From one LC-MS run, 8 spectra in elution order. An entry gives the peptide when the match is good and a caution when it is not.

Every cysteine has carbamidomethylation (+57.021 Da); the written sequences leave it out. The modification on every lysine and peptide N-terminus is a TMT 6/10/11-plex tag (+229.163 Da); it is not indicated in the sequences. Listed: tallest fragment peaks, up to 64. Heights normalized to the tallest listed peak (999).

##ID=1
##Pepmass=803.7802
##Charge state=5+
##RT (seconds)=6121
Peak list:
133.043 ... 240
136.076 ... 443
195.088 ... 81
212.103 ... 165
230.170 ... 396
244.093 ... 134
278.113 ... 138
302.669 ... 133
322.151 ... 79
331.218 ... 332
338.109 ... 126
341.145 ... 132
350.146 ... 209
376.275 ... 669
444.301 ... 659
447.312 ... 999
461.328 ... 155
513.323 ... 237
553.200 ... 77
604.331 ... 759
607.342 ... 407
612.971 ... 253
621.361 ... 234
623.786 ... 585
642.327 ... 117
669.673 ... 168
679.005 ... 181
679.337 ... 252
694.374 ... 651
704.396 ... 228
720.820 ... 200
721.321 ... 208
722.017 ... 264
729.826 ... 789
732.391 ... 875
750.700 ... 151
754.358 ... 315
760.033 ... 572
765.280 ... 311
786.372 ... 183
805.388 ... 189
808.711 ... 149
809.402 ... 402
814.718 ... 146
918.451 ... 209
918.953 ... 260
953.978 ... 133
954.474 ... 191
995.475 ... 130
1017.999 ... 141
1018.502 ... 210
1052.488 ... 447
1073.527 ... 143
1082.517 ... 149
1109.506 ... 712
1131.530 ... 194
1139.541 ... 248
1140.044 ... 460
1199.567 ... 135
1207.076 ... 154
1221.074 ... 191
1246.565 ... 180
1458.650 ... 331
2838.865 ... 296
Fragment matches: 376.275 = y1; 447.312 = y2; 607.342 = y3; 694.374 = y4; 809.402 = y5; 995.475 = y7; 1052.488 = y8; 1109.506 = y9; 1246.565 = y10; 623.786 = y10^2; 1458.650 = y12; 729.826 = y12^2; 786.372 = y13^2; 331.218 = b1; 444.301 = b2; 604.331 = b3; 732.391 = b4; 918.451 = b13^2; 953.978 = b14^2; 1017.999 = b15^2; 679.005 = b15^3; 1082.517 = b16^2; 722.017 = b16^3; 1139.541 = b17^2; 760.033 = b17^3; 1221.074 = b18^2; 720.820 = y12-H2O^2; 721.321 = y12-NH3^2; 1073.527 = b16-H2O^2; 704.396 = a4; 195.088 = int. HG; 212.103 = int. PN; 244.093 = int. NE; 278.113 = int. NY; 341.145 = int. PNE; 350.146 = int. PDH; 133.043 = C(cam) immonium; 136.076 = Y immonium; 230.170 = whole tag; 679.337 = b15^3 isotope; 918.953 = b13^2 isotope; 954.474 = b14^2 isotope; 1018.502 = b15^2 isotope; 1140.044 = b17^2 isotope
Proposed peptide: TLCQPNEHNNRIEAQENYIPDHGGGEDSCAK isolated at M+3
Confidence: good
Source protein: Coiled-coil domain-containing protein 186 (CCDC186, Q7Z3E2)

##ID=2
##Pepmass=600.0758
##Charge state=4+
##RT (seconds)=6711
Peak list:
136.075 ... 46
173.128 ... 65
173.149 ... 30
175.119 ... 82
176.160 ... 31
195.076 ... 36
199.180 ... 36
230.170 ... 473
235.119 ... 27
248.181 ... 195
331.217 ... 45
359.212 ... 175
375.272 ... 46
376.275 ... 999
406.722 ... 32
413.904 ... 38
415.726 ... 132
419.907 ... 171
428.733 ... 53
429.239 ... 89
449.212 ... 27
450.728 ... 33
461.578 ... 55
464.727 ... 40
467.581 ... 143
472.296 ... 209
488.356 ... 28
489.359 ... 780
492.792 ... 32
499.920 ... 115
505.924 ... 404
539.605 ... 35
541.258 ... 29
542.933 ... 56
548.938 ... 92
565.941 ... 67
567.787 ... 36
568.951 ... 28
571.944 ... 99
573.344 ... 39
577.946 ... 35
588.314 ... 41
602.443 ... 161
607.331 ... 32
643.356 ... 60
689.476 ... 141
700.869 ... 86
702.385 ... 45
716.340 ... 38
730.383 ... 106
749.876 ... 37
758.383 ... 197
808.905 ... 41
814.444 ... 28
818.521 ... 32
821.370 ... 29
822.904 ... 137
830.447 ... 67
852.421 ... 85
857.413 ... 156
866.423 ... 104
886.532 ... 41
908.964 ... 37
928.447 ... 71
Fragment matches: 376.275 = y1; 489.359 = y2; 602.443 = y3; 689.476 = y4; 818.521 = y5; 359.212 = b1; 472.296 = b2; 331.217 = a1; 588.314 = int. DKD; 230.170 = whole tag
Proposed peptide: ELQEM[Oxidation]DKDDESLIK isolated at M+1
Confidence: good
Runners-up: ELQ[Deamidated]EM[Oxidation]DKDDESLIK - speculative
Either deamidation, or the instrument picked a heavier isotope.
Source protein: Rho GDP-dissociation inhibitor 2 (ARHGDIB, P52566)

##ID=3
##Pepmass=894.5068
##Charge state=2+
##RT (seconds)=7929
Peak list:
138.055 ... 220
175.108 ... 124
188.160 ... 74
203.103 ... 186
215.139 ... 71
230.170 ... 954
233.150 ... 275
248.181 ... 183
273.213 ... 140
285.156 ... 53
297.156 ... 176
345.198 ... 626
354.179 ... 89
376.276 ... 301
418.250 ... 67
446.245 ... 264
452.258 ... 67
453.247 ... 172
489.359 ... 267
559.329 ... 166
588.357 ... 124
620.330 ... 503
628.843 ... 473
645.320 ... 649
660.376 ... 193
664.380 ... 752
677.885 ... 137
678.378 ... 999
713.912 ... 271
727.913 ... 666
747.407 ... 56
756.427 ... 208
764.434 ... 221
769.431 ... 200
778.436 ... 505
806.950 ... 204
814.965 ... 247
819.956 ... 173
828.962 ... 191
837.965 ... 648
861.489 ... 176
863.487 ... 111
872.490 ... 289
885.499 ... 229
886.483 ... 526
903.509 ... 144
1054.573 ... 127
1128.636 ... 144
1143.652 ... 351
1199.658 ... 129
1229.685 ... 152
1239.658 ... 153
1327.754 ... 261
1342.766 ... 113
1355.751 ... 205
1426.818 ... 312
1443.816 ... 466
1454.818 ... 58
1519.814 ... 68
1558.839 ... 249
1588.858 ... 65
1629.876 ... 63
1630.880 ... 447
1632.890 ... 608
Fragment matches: 233.150 = y2; 885.499 = y9; 1128.636 = y11; 1229.685 = y12; 1342.766 = y13; 1443.816 = y14; 345.198 = b1; 446.245 = b2; 559.329 = b3; 660.376 = b4; 747.407 = b5; 903.509 = b6; 1199.658 = b9; 628.843 = b10^2; 1355.751 = b11; 678.378 = b11^2; 1454.818 = b12; 727.913 = b12^2; 778.436 = b13^2; 828.962 = b14^2; 215.139 = y2-H2O; 886.483 = b6-NH3; 1054.573 = b8-NH3; 1239.658 = b10-NH3; 620.330 = b10-NH3^2; 769.431 = b13-H2O^2; 819.956 = b14-H2O^2; 418.250 = a2; 1327.754 = a11; 1426.818 = a12; 175.108 = int. TT-CO; 203.103 = int. TT; 285.156 = int. QGV; 297.156 = int. PAQ; 354.179 = int. PAQG; 453.247 = int. PAQGV; 230.170 = whole tag
Proposed peptide: DTLTSRPAQGVVTTL
Confidence: firm
Mass error: -0.1 ppm
Source protein: Fibronectin (FN1, P02751)

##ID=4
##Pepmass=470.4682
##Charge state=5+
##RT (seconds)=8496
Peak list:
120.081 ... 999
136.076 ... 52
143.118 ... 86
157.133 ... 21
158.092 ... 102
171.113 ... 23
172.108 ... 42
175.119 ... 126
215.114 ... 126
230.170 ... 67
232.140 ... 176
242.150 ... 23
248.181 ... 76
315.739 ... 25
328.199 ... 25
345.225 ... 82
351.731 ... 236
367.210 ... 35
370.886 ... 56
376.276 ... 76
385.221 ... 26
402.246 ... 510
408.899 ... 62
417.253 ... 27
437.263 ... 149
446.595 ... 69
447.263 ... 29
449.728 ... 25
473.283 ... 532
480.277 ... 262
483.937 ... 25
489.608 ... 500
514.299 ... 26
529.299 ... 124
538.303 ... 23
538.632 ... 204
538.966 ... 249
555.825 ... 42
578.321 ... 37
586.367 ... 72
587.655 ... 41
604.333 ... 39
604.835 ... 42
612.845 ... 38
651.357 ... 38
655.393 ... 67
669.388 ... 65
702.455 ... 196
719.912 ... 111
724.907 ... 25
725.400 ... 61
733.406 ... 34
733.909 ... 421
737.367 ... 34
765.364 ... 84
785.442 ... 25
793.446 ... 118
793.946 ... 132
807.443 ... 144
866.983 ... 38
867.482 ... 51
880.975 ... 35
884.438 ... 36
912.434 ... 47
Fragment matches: 175.119 = y1; 232.140 = y2; 345.225 = y3; 402.246 = y4; 473.283 = y5; 586.367 = y6; 702.455 = b2; 351.731 = b2^2; 555.825 = b5^2; 370.886 = b5^3; 612.845 = b6^2; 408.899 = b6^3; 669.388 = b7^2; 446.595 = b7^3; 733.909 = b8^2; 489.608 = b8^3; 807.443 = b9^2; 538.632 = b9^3; 880.975 = b10^2; 587.655 = b10^3; 158.092 = y1-NH3; 215.114 = y2-NH3; 328.199 = y3-NH3; 385.221 = y4-NH3; 604.333 = b6-NH3^2; 724.907 = b8-H2O^2; 725.400 = b8-NH3^2; 143.118 = int. GI-CO; 171.113 = int. GI; 242.150 = int. LAG; 120.081 = F immonium; 230.170 = whole tag; 538.966 = b9^3 isotope; 604.835 = b6-NH3^2 isotope
Proposed peptide: KDHRDNLEFFLAGIGR isolated at M+2
Confidence: firm
Source protein: Fatty acid synthase (FASN, P49327)

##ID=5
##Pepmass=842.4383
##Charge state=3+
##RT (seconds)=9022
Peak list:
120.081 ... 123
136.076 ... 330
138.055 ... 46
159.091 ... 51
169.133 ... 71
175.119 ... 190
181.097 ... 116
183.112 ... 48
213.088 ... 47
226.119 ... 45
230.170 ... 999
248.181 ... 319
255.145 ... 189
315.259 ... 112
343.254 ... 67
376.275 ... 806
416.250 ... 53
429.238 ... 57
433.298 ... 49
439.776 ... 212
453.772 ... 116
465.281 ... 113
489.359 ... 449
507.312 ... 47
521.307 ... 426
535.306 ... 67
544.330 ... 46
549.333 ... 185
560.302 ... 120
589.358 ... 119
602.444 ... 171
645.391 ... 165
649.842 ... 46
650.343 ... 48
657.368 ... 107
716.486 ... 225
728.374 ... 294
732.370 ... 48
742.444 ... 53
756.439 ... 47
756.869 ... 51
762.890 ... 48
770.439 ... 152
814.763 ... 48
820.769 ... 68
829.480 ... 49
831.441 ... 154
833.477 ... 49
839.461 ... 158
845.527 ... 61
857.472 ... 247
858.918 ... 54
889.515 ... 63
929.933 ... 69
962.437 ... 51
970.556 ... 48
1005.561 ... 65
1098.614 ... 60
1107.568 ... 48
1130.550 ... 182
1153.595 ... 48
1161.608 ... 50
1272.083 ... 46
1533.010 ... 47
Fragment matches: 376.275 = y1; 489.359 = y2; 602.444 = y3; 716.486 = y4; 845.527 = y5; 1005.561 = y6; 549.333 = b2; 453.772 = b5^2; 535.306 = b6^2; 645.391 = b3-NH3; 742.444 = b4-NH3; 889.515 = b5-NH3; 820.769 = precursor-CH4SO^3; 120.081 = F immonium; 136.076 = Y immonium; 230.170 = whole tag
Proposed peptide: YRIPFYM[Oxidation]STDCENLLK isolated at M+1
Confidence: firm

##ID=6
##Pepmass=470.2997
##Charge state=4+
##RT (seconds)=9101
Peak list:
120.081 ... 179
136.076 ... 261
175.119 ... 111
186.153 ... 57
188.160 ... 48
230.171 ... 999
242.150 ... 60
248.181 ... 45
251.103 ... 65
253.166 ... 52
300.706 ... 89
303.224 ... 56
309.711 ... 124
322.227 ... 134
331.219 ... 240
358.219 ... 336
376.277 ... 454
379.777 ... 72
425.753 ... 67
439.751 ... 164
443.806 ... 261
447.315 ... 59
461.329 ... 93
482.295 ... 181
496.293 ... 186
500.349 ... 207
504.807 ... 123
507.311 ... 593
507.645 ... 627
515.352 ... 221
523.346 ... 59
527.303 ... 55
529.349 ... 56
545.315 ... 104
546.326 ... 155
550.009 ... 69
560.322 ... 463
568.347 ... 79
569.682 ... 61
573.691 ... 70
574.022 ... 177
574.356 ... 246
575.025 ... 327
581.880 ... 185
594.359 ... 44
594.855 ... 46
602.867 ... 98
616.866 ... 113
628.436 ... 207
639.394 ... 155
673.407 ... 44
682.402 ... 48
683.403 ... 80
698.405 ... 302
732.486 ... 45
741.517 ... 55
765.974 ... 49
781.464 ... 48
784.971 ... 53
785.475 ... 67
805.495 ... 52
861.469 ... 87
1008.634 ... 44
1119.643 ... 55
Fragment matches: 376.277 = y1; 379.777 = y4^2; 443.806 = y5^2; 500.349 = y6^2; 581.880 = y7^2; 639.394 = y8^2; 331.219 = b1; 300.706 = b3^2; 358.219 = b4^2; 439.751 = b5^2; 496.293 = b6^2; 1119.643 = b7; 560.322 = b7^2; 616.866 = b8^2; 673.407 = b9^2; 515.352 = y2-NH3; 628.436 = y3-NH3; 741.517 = y4-NH3; 698.405 = b4-NH3; 861.469 = b5-NH3; 303.224 = a1; 242.150 = int. LQ; 136.076 = Y immonium; 230.171 = whole tag
Proposed peptide: TLRDYLQLLRK isolated at M+1
Confidence: firm
Source protein: SLC35A4 upstream open reading frame protein (SLC35A4, L0R6Q1)

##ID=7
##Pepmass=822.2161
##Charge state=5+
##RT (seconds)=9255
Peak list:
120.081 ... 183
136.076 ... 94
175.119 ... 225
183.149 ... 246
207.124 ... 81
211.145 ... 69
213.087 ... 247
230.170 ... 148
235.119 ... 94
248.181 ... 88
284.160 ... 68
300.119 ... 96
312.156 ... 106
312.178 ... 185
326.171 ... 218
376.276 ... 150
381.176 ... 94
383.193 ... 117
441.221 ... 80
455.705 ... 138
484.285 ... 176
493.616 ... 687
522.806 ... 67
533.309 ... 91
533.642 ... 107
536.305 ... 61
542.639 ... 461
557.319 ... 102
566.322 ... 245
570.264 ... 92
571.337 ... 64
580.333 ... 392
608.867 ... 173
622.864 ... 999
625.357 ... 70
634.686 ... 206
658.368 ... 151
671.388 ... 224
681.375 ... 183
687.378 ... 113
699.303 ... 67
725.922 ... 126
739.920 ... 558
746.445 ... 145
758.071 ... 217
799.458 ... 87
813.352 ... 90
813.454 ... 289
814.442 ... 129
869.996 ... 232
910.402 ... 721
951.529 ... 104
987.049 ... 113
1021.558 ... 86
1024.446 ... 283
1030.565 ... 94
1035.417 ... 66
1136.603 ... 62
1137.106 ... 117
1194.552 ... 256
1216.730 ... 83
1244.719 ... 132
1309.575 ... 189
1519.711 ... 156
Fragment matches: 175.119 = y1; 312.178 = y2; 441.221 = y3; 570.264 = y4; 699.303 = y5; 813.352 = y6; 910.402 = y7; 455.705 = y7^2; 1024.446 = y8; 1194.552 = y10; 1309.575 = y11; 1519.711 = y13; 522.806 = b7^2; 566.322 = b8^2; 1244.719 = b9; 622.864 = b9^2; 671.388 = b10^2; 739.920 = b11^2; 493.616 = b11^3; 813.454 = b12^2; 542.639 = b12^3; 869.996 = b13^2; 580.333 = b13^3; 951.529 = b14^2; 634.686 = b14^3; 987.049 = b15^2; 658.368 = b15^3; 1030.565 = b16^2; 687.378 = b16^3; 1136.603 = b18^2; 758.071 = b18^3; 557.319 = b8-H2O^2; 1021.558 = b16-H2O^2; 1216.730 = a9; 183.149 = int. LP-CO; 207.124 = int. PH-CO; 211.145 = int. LP; 213.087 = int. PD; 235.119 = int. PH; 300.119 = int. SPD; 312.156 = int. PDV; 326.171 = int. PID; 383.193 = int. PIDG; 120.081 = F immonium; 136.076 = Y immonium; 230.170 = whole tag; 1137.106 = b18^2 isotope
Proposed peptide: EGRPVYISLPHFLYASPDVSEPIDGLNPNEEEHR isolated at M+1
Confidence: firm
Source protein: Platelet glycoprotein 4 (CD36, P16671)

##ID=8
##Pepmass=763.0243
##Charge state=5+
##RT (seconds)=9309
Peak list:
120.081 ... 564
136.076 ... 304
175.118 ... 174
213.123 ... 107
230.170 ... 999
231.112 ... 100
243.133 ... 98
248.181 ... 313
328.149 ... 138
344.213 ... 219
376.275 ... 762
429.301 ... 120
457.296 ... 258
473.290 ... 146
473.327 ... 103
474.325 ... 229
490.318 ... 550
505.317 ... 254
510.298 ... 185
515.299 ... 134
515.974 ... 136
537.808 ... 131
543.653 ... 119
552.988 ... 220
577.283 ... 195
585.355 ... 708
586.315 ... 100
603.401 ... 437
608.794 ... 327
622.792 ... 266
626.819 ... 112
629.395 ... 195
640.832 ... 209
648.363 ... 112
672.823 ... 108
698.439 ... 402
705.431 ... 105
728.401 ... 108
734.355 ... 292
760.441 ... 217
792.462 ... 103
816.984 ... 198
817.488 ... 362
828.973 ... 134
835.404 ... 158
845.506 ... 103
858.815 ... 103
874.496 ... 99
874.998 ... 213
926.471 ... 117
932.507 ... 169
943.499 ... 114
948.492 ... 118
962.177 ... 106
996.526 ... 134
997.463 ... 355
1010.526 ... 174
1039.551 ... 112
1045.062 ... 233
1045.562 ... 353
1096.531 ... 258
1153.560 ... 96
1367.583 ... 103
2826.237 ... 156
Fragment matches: 376.275 = y1; 490.318 = y2; 603.401 = y3; 629.395 = y9^2; 760.441 = y11^2; 816.984 = y12^2; 874.496 = y13^2; 996.526 = y15^2; 1045.062 = y16^2; 858.815 = y18^3; 344.213 = b1; 457.296 = b2; 585.355 = b3; 698.439 = b4; 845.506 = b5; 473.290 = y2-NH3; 429.301 = a2; 120.081 = F immonium; 230.170 = whole tag; 817.488 = y12^2 isotope; 874.998 = y13^2 isotope; 1045.562 = y16^2 isotope
Proposed peptide: NLQLFM[Oxidation]ENKQPEDDLFDRLNTGILNK isolated at M+2
Confidence: fair
Runners-up: NLQLFM[Oxidation]EN[Deamidated]KQPEDDLFDRLNTGILNK isolated at M+1 - speculative
Either deamidation, or the instrument picked a heavier isotope.
Source protein: DNA topoisomerase 1 (TOP1, P11387)

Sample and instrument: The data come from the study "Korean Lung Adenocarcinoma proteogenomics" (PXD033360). This one is from Homo sapiens. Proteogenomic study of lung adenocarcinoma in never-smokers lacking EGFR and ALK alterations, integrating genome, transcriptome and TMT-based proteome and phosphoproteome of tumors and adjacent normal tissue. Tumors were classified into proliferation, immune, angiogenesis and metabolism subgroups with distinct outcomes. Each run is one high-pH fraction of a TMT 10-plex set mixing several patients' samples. Recorded for this sample: material: lung tissue; clinical group: never-smoker lung adenocarcinoma without EGFR or ALK alteration; extract: tryptic peptides, high-pH reversed-phase fraction, global proteome; fraction: 10. Proteins were proteolysed with trypsin. MS/MS on Q Exactive, fragmentation by HCD.